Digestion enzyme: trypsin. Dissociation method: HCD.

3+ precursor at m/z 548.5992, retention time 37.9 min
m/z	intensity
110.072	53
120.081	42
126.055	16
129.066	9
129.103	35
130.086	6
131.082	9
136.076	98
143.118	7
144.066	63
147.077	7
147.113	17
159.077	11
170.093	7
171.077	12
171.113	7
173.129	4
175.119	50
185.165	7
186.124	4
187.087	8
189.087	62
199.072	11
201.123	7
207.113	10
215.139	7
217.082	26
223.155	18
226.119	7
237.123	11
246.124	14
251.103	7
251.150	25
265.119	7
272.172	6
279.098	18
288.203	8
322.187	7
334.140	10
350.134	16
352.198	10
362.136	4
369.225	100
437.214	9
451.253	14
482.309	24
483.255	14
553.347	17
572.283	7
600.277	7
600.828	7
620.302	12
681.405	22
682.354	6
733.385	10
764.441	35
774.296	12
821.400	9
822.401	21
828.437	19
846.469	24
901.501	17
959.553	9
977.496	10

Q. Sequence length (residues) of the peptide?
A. It has 14 residues.

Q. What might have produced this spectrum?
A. DTYDALHM(ox)QALPPR (0.99)

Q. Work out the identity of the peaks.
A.
110.07,H immonium
136.08,Y immonium
175.12,y1
189.09,a2
199.07,b2-H2O
217.08,b2
223.16,int(LH-CO)
237.12,int(TY-CO)
251.10,int(YD-CO)
251.15,int(LH)
265.12,int(TY)
272.17,y2
279.10,int(YD)
322.19,int(ALH)
350.13,int(YDA)
352.20,y3-NH3
362.14,b3-H2O
369.23,y3
437.21,int(DALH)
451.25,y8-CH4SO++
482.31,y4
483.26,y8++
553.35,y5
681.41,y6
764.44,y7-CH4SO
822.40,precursor++
828.44,y7
901.50,y8-CH4SO

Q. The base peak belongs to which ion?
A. The peak at m/z 369.225 comes from y3, that is, the last 3 residues (PPR), charge 1+.

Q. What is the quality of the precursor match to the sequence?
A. The m/z should be 548.5997 in theory, so the error is -1.0 ppm.